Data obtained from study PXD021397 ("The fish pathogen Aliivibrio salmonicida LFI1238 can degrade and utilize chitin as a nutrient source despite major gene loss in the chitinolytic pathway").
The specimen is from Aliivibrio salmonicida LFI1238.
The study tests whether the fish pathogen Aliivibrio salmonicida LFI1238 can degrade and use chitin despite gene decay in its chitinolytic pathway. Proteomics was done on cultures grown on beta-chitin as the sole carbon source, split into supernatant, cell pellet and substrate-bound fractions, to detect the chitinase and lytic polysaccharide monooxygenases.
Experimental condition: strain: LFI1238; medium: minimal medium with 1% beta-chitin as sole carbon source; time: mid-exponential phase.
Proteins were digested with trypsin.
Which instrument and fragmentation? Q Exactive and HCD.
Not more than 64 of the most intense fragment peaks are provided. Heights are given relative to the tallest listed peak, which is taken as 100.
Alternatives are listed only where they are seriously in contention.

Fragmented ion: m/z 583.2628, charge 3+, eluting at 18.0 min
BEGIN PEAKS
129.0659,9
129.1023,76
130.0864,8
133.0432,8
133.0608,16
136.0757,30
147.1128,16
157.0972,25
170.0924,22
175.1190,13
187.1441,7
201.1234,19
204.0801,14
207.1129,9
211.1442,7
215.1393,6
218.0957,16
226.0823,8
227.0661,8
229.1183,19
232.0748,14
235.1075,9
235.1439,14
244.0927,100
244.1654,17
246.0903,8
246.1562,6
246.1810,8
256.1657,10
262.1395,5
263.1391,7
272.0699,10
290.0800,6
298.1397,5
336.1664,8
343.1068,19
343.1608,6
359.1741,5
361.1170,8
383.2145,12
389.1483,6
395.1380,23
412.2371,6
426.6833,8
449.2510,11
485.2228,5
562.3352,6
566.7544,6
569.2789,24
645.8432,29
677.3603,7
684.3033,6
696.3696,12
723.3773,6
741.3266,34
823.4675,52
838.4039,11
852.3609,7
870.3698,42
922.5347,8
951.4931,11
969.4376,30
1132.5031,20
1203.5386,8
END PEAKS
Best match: GVVEC(cam)AYVEGN(deam)GEHAR, probability 0.99
Mods: carbamidomethylation on C5 and deamidation on N11
Precursor error: +2.0 ppm
Matched intensity: 43%
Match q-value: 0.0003
Source protein: Malate dehydrogenase (mdh, B6EL39)
Taxon: Aliivibrio salmonicida
Precursor neutral mass: 1746.767 Da
Order not fixed by the main ion series: G1-V2, E4-C5, G12-E13
Fragment matches: 129.1023 (a2), 133.0432 (imm(C(cam))), 136.0757 (imm(Y)), 157.0972 (b2), 175.1190 (y1), 246.1562 (y2), 256.1657 (b3), 343.1068 (internal EC(cam)A-H2O), 361.1170 (internal EC(cam)A), 383.2145 (y3), 389.1483 (internal VEC(cam)), 395.1380 (internal C(cam)AY), 426.6833 (y8-H2O++), 485.2228 (y9++), 566.7544 (y10++), 569.2789 (y5), 684.3033 (y6), 741.3266 (y7), 852.3609 (y8-H2O), 870.3698 (y8), 969.4376 (y9), 1132.5031 (y10), 1203.5386 (y11)